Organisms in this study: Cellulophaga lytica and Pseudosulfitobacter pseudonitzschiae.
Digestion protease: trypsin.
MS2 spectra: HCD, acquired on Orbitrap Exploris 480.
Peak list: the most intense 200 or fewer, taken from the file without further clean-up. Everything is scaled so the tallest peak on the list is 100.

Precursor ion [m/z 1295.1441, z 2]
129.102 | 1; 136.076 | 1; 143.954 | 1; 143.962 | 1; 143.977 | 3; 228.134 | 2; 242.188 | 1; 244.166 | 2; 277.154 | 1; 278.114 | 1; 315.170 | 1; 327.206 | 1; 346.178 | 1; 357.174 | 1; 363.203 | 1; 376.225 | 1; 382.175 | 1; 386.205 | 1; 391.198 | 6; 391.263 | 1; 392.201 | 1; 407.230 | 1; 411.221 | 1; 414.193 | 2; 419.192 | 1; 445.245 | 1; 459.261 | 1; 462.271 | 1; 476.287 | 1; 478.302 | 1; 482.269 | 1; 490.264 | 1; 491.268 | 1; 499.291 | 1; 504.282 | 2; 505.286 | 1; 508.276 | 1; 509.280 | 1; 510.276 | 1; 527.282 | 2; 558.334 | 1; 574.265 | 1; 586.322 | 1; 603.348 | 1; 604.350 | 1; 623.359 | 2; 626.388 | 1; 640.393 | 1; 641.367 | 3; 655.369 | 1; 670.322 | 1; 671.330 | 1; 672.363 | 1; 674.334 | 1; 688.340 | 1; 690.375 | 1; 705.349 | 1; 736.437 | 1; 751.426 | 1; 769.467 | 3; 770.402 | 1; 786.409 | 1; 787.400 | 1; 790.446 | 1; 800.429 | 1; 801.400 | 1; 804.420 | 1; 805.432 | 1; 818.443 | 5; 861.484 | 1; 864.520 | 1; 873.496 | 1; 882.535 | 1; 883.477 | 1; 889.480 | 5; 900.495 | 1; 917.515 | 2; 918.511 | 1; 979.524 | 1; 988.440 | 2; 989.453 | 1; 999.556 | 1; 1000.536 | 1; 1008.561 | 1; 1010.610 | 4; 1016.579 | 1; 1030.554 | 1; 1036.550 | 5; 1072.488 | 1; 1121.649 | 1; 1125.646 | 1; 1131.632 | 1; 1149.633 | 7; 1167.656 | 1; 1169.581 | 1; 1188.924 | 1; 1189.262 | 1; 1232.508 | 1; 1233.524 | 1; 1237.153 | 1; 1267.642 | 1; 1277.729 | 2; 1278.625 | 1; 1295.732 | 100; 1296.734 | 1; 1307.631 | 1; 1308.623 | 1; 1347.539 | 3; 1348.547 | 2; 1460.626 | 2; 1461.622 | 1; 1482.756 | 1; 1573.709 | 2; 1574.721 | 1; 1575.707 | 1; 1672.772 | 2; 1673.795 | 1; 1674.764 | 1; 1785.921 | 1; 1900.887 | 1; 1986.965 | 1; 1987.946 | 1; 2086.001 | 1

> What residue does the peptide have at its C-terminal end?
That is lysine (K).

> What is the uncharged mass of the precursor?
The neutral mass is 2588.274 Da, from (m/z − 1.00728) × 2.

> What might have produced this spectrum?
LNYIVSNIVLIDEDGMEYTYPK
How sure: 0.99
Competing matches: none

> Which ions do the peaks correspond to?
129.102 = y1-H2O, 136.076 = imm Y, 228.134 = b2, 244.166 = y2, 363.203 = a3, 376.225 = int(YIV), 391.198 = b3, 392.201 = b3 iso1, 407.230 = y3, 476.287 = a4, 490.264 = y4-H2O, 491.268 = y4-H2O iso1, 504.282 = b4, 505.286 = b4 iso1, 508.276 = y4, 509.280 = y4 iso1, 586.322 = b5-NH3, 603.348 = b5, 604.350 = b5 iso1, 671.330 = y5, 672.363 = b6-H2O, 690.375 = b6, 786.409 = b7-H2O, 787.400 = b7-NH3, 804.420 = b7, 900.495 = b8-NH3, 917.515 = b8, 918.511 = b8 iso1, 988.440 = y8, 999.556 = b9-NH3, 1016.579 = b9, 1232.508 = y10, 1347.539 = y11, 1348.547 = y11 iso1, 1460.626 = y12, 1461.622 = y12 iso1, 1573.709 = y13, 1574.721 = y13 iso1, 1672.772 = y14, 1986.965 = y17, 2086.001 = y18

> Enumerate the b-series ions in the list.
b2, b3, b4, b5, b6, b7, b8 and b9.